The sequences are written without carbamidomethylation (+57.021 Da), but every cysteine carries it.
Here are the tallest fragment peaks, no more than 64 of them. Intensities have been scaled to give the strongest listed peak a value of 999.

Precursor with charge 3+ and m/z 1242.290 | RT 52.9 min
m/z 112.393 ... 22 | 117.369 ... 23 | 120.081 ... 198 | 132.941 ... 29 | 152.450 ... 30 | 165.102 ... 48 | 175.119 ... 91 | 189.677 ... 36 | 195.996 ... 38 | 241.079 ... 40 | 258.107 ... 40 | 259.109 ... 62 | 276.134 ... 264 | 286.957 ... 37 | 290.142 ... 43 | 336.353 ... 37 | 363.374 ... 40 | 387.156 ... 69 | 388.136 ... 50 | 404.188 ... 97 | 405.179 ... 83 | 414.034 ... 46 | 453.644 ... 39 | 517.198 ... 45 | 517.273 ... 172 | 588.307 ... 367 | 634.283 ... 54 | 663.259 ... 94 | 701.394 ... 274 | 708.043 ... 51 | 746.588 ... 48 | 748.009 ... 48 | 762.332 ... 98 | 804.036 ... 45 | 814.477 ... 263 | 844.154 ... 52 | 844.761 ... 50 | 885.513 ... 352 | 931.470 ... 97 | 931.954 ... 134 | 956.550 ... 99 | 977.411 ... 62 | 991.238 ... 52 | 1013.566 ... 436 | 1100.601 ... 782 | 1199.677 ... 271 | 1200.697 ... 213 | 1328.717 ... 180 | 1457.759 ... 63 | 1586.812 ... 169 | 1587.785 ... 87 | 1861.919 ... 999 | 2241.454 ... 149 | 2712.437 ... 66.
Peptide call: (+42.01)-CSWLVEKNLGELVHRFQEEEVSGAALLALNDR
Estimated confidence: 0.98
Modifications: acetylation on the N-terminus; Elemental formula: C163H258N46O52S; Theoretical neutral mass: 3723.8679 Da; Explained intensity: 74%; Bond coverage: 16 of 31; Stretches of unproven order: C1-R15, F16-Q17
Interpreted peaks: 120.081 (imm(F)) | 175.119 (y1) | 258.107 (internal QE) | 276.134 (internal FQ) | 290.142 (y2) | 387.156 (y3-17) | 388.136 (internal EEE) | 404.188 (y3) | 405.179 (internal FQE) | 517.273 (y4) | 588.307 (y5) | 701.394 (y6) | 814.477 (y7) | 885.513 (y8) | 931.470 (y17^2+) | 956.550 (y9) | 1013.566 (y10) | 1100.601 (y11) | 1199.677 (y12) | 1328.717 (y13) | 1457.759 (y14) | 1586.812 (y15) | 1861.919 (y17)

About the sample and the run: The sample was sourced from Homo sapiens. Fragmentation was carried out by HCD.